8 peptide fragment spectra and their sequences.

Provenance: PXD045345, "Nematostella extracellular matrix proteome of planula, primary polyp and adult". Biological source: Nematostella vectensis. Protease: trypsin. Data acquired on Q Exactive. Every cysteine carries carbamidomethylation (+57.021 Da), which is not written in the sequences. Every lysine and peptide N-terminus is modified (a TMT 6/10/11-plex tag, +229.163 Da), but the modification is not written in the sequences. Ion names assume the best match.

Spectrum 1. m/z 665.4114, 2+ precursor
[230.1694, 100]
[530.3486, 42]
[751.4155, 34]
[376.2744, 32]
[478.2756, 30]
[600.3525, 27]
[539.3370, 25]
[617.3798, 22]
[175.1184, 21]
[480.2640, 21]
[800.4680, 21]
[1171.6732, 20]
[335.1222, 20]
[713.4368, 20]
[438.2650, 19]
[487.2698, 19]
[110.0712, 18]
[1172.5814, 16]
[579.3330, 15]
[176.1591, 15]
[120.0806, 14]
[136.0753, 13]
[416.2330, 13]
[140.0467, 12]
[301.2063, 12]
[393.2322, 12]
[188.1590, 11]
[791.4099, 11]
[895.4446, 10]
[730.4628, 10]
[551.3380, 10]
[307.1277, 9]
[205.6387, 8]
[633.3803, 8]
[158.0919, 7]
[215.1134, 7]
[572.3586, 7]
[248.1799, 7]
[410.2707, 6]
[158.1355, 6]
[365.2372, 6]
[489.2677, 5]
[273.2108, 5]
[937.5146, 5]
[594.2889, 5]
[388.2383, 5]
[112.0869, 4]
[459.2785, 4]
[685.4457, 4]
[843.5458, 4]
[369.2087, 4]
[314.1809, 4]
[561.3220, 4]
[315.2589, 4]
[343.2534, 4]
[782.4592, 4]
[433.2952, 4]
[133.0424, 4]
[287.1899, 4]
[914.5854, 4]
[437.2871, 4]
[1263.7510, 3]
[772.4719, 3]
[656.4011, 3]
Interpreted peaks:
230.1694	intact tag
287.1899	b1+
376.2744	y1+
388.2383	a2+
416.2330	b2+
433.2952	y2+
459.2785	a3+
487.2698	b3+
530.3486	y3+
572.3586	a4+
600.3525	b4+
617.3798	y4+
656.4011	precursor-H2O++
685.4457	a5+
713.4368	b5+
730.4628	y5+
772.4719	a6+
782.4592	b6-H2O+
800.4680	b6+
843.5458	y6+
914.5854	y7+
Suggested sequence: GEALLSPGK
How sure: confident, 99%
Modified residues: only the fixed ones | Precursor error: +1.0 ppm | Share of listed intensity explained: 42% | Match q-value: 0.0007

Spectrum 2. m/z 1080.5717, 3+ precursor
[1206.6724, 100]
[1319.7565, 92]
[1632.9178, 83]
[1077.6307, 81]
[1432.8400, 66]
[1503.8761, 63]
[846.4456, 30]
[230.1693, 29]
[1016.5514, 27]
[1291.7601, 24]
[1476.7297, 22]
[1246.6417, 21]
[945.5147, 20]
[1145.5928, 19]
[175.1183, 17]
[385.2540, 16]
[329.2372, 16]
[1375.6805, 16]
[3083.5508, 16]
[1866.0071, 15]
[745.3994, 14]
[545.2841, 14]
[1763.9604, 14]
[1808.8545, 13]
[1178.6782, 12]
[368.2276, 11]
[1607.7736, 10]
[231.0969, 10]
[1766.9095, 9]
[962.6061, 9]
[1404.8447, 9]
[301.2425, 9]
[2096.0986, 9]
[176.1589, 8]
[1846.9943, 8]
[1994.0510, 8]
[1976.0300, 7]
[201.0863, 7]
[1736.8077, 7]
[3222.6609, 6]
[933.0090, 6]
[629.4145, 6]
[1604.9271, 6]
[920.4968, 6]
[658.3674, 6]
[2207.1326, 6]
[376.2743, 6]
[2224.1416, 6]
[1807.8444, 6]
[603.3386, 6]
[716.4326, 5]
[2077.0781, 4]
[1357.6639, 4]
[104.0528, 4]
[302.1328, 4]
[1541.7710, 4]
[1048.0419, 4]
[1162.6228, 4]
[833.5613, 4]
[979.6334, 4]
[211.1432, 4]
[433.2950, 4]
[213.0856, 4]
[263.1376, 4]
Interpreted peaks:
104.0528	M immonium
175.1183	y1+
201.0863	int(AE)
211.1432	int(PL)
213.0856	int(TE-H2O)
230.1693	intact tag
231.0969	int(TE)
301.2425	a1+
302.1328	int(TEA)
329.2372	b1+
368.2276	y3-NH3+
385.2540	y3+
545.2841	y4+
658.3674	y5+
745.3994	y6+
833.5613	b3+
846.4456	y7+
933.0090	b12++
945.5147	y8+
962.6061	b4+
1016.5514	y9+
1048.0419	b14++
1077.6307	b5+
1145.5928	y10+
1178.6782	a6+
1206.6724	b6+
1246.6417	y11+
1291.7601	a7+
1319.7565	b7+
1357.6639	y12-H2O+
1375.6805	y12+
1404.8447	a8+
1432.8400	b8+
1476.7297	y13+
1503.8761	b9+
1604.9271	a10+
1607.7736	y14+
1632.9178	b10+
1736.8077	y15+
1763.9604	b11+
1807.8444	y16+
1846.9943	b12-H2O+
1976.0300	b13-H2O+
1994.0510	b13+
2077.0781	b14-H2O+
2224.1416	b15+
Suggested sequence: VFKEDEIIAEMTETEAVTSLCPLR
How sure: confident, 99%
Modified residues: only the fixed ones | Precursor error: +1.9 ppm | Share of listed intensity explained: 88% | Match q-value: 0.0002

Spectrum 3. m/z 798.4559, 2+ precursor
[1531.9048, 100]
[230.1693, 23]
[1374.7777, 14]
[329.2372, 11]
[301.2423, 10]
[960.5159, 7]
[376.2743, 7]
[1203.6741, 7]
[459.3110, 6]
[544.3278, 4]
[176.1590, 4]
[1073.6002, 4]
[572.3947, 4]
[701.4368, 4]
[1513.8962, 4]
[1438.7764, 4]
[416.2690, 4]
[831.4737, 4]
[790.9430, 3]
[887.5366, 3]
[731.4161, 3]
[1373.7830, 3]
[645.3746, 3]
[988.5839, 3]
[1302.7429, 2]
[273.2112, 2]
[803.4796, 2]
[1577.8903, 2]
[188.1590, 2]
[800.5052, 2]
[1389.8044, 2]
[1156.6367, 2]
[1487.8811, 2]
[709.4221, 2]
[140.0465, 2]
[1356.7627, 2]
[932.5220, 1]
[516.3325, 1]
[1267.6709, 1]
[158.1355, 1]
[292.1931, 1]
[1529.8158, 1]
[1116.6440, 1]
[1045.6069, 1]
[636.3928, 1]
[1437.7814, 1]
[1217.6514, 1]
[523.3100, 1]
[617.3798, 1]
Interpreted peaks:
230.1693	intact tag
301.2423	a1+
329.2372	b1+
376.2743	y1+
416.2690	b2+
459.3110	y2-CH4SO+
516.3325	a3+
523.3100	y2+
544.3278	b3+
572.3947	y3-CH4SO+
617.3798	a4+
636.3928	y3+
645.3746	b4+
701.4368	y4-CH4SO+
800.5052	y5-CH4SO+
803.4796	a6+
831.4737	b6+
887.5366	y6-CH4SO+
932.5220	a7+
960.5159	b7+
988.5839	y7-CH4SO+
1045.6069	a8+
1073.6002	b8+
1116.6440	y8-CH4SO+
1156.6367	b9-CH4SO+
1203.6741	y9-CH4SO+
1267.6709	y9+
Suggested sequence: VSQTSVELM[+15.9949]K
How sure: confident, 99%
Modified residues: oxidation on M9 | Precursor error: -2.1 ppm | Share of listed intensity explained: 43% | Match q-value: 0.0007

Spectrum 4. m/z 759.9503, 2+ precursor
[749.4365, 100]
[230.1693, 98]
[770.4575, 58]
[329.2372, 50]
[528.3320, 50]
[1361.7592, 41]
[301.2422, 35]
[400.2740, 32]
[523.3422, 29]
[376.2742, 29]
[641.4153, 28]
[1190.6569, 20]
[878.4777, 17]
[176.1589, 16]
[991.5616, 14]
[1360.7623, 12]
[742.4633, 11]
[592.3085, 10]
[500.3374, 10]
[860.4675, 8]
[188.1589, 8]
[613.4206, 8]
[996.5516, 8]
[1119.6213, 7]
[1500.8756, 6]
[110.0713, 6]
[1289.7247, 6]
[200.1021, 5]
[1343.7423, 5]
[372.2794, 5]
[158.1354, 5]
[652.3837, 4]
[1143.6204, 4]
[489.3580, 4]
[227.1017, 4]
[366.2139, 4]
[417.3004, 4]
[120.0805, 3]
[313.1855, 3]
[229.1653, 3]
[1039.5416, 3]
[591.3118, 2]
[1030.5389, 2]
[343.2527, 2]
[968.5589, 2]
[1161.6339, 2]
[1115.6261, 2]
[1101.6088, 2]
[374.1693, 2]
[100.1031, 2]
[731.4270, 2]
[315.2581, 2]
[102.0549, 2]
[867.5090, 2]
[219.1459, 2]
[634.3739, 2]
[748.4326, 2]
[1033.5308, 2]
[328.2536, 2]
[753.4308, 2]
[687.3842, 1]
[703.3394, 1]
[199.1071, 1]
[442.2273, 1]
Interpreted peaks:
102.0549	E immonium
120.0805	F immonium
199.1071	int(EP-CO)
200.1021	int(AQ)
227.1017	int(EP)
230.1693	intact tag
301.2422	a1+
313.1855	int(AQL)
329.2372	b1+
366.2139	y4-H2O++
372.2794	a2+
374.1693	int(PEF)
376.2742	y1+
400.2740	b2+
442.2273	int(AQLE)
500.3374	a3+
523.3422	y2+
528.3320	b3+
613.4206	a4+
634.3739	y3-H2O+
641.4153	b4+
652.3837	y3+
731.4270	y4-H2O+
742.4633	a5+
749.4365	y4+
753.4308	b5-NH3+
770.4575	b5+
860.4675	y5-H2O+
867.5090	b6+
878.4777	y5+
968.5589	a7+
991.5616	y6+
996.5516	b7+
1101.6088	y7-H2O+
1115.6261	a8+
1119.6213	y7+
1143.6204	b8+
1190.6569	y8+
Suggested sequence: VAQLEPEFK
How sure: confident, 99%
Modified residues: only the fixed ones | Precursor error: +0.1 ppm | Share of listed intensity explained: 82% | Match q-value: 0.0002

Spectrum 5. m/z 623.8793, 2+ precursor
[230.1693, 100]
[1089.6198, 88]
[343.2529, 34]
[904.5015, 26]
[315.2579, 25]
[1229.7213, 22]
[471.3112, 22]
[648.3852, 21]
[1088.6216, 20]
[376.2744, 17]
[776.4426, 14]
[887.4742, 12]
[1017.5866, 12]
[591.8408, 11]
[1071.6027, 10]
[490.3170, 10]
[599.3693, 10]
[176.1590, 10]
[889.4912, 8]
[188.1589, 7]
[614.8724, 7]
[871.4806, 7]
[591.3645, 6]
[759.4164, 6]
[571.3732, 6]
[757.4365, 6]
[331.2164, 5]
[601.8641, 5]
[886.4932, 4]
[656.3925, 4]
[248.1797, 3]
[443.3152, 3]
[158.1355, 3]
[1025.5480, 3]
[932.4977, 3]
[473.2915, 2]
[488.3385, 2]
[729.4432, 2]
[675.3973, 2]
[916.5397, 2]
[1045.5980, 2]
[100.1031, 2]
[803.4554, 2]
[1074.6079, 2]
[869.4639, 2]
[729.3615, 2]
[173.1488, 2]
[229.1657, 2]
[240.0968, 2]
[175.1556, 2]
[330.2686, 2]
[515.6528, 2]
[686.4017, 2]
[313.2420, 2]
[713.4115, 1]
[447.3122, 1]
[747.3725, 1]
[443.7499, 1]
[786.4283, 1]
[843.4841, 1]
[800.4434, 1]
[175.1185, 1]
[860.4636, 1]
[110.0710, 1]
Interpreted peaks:
230.1693	intact tag
315.2579	a1+
343.2529	b1+
376.2744	y1+
443.3152	a2+
443.7499	y6-H2O++
471.3112	b2+
473.2915	y2-NH3+
490.3170	y2+
571.3732	a3+
591.3645	y3+
599.3693	b3+
614.8724	precursor-H2O++
648.3852	y4+
656.3925	b4+
729.4432	a5+
757.4365	b5+
759.4164	y5-NH3+
776.4426	y5+
843.4841	a6+
871.4806	b6+
886.4932	y6-H2O+
887.4742	y6-NH3+
904.5015	y6+
Suggested sequence: IQQGTNK
How sure: confident, 99%
Modified residues: only the fixed ones | Precursor error: -0.5 ppm | Share of listed intensity explained: 58% | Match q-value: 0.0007

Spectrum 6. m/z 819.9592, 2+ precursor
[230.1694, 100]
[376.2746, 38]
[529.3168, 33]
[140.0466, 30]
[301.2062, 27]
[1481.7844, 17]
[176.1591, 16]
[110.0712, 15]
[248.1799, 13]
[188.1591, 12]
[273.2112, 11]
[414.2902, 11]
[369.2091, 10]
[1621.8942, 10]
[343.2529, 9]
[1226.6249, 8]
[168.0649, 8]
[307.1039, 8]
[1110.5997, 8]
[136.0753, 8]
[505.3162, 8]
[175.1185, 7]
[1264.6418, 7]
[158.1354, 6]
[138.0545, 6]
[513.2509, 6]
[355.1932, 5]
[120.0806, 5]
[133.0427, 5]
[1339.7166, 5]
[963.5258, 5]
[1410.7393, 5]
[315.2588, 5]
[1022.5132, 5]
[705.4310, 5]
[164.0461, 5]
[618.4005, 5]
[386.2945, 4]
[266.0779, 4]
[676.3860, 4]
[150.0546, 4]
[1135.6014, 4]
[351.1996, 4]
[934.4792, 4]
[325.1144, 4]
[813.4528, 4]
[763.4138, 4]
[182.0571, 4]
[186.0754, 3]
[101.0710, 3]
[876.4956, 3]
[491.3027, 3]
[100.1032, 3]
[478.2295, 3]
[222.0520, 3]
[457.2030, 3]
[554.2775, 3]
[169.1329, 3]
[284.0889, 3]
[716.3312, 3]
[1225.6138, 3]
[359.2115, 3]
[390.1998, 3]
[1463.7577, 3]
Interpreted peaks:
120.0806	F immonium
230.1694	intact tag
273.2112	a1+
301.2062	b1+
376.2746	y1+
386.2945	a2+
414.2902	b2+
505.3162	y2+
529.3168	b3+
618.4005	y3+
676.3860	b4+
705.4310	y4+
763.4138	b5+
876.4956	y6+
934.4792	b7+
963.5258	y7+
1110.5997	y8+
1225.6138	y9+
Suggested sequence: AIDFSGNSLEK
How sure: confident, 99%
Modified residues: only the fixed ones | Precursor error: +0.5 ppm | Share of listed intensity explained: 48% | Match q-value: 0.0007

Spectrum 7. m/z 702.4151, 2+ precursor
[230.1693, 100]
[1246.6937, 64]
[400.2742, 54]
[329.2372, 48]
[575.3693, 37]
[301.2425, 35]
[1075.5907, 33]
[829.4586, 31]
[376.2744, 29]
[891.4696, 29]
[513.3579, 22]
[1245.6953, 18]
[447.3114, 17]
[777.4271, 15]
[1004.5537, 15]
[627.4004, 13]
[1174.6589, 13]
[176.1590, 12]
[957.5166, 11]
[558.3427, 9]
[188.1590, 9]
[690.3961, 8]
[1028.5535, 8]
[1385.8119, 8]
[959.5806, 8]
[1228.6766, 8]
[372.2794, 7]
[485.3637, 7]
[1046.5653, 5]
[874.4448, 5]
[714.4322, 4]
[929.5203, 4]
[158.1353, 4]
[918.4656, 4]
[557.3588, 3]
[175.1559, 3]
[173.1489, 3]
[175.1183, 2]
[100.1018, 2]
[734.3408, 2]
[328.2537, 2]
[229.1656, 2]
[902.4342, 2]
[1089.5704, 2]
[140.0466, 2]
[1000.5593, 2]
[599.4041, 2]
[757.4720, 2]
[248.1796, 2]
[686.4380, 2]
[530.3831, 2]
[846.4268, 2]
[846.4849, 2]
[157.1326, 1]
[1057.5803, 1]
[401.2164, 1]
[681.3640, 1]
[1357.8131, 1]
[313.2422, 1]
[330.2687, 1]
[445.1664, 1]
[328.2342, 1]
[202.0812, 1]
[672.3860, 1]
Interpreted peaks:
202.0812	int(NS)
230.1693	intact tag
301.2425	a1+
329.2372	b1+
372.2794	a2+
376.2744	y1+
400.2742	b2+
445.1664	int(NSDQ)
447.3114	y2+
485.3637	a3+
513.3579	b3+
557.3588	y3-H2O+
558.3427	y3-NH3+
575.3693	y3+
599.4041	a4+
627.4004	b4+
672.3860	y4-H2O+
686.4380	a5+
690.3961	y4+
714.4322	b5+
777.4271	y5+
829.4586	b6+
874.4448	y6-NH3+
891.4696	y6+
929.5203	a7+
957.5166	b7+
1000.5593	a8+
1004.5537	y7+
1028.5535	b8+
1057.5803	y8-H2O+
1075.5907	y8+
Suggested sequence: VAINSDQAK
How sure: confident, 99%
Modified residues: only the fixed ones | Precursor error: -2.1 ppm | Share of listed intensity explained: 74% | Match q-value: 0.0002

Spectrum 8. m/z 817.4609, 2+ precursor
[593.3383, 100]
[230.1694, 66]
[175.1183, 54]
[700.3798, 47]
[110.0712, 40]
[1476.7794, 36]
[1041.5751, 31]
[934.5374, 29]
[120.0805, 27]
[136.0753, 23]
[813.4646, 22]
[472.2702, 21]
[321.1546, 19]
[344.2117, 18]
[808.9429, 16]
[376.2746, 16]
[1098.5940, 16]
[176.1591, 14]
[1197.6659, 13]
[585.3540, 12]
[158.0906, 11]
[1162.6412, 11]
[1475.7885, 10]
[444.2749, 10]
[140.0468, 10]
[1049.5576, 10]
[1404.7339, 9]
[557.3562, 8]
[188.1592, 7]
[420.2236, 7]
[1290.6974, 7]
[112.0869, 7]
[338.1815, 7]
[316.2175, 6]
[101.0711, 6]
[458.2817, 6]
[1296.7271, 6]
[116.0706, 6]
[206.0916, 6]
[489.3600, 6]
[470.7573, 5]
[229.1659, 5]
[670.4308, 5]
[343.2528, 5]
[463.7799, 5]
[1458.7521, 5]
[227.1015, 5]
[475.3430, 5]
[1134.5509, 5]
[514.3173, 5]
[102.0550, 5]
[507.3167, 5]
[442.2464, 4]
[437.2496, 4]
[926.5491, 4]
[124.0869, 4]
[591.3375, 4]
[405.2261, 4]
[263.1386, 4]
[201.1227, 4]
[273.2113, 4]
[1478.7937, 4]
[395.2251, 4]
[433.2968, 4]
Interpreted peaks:
101.0711	Q immonium
112.0869	R-NH3 immonium
136.0753	Y immonium
158.0906	y1-NH3+
175.1183	y1+
230.1694	intact tag
263.1386	int(VY)
316.2175	a1+
321.1546	y2-NH3+
338.1815	y2+
344.2117	b1+
420.2236	y3-NH3+
437.2496	y3+
444.2749	a2+
472.2702	b2+
557.3562	a3+
585.3540	b3+
593.3383	y5+
700.3798	b4+
808.9429	precursor-NH3++
813.4646	b5+
926.5491	b6+
934.5374	y8+
1041.5751	b7+
1049.5576	y9+
1098.5940	b8+
1162.6412	y10+
1197.6659	b9+
1290.6974	y11+
1296.7271	b10+
Suggested sequence: NQLDLLDGVVYR
How sure: confident, 99%
Modified residues: only the fixed ones | Precursor error: +2.1 ppm | Share of listed intensity explained: 67% | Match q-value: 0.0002